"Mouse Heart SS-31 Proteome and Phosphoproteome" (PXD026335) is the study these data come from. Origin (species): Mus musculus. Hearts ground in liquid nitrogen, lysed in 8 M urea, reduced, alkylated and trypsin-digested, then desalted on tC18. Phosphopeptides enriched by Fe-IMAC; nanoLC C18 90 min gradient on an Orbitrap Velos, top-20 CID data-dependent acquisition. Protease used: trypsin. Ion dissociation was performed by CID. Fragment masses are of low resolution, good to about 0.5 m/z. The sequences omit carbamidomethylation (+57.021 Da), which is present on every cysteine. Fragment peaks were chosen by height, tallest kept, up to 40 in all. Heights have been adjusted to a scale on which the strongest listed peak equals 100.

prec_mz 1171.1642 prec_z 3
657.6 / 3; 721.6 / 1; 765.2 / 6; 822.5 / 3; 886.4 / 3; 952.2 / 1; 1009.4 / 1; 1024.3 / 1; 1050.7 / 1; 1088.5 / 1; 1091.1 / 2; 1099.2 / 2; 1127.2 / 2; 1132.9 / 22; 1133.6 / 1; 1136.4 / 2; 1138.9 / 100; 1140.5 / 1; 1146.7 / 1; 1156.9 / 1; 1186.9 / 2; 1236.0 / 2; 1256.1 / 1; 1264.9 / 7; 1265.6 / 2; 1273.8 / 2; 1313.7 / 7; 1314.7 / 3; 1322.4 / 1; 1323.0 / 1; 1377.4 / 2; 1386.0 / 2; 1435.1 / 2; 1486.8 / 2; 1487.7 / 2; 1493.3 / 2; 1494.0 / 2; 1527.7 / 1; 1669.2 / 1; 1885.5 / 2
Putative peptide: (-17.03)-QKSDAEEDGVTGS(+79.97)QDEEDSKPKAEEDEILNR - 75%; (-17.03)-QKSDAEEDGVT(+79.97)GSQDEEDSKPKAEEDEILNR - 20%
The doubt is over which residue is modified.
Taxon: Mus musculus
Matched peaks for the leading candidate: {"657.6": "y11^2+", "765.2": "y13^2+", "822.5": "y14^2+", "886.4": "b8", "1138.9": "precursor-H3PO4^3+", "1264.9": "y23-H3PO4^2+", "1386.0": "b26-H3PO4^2+"}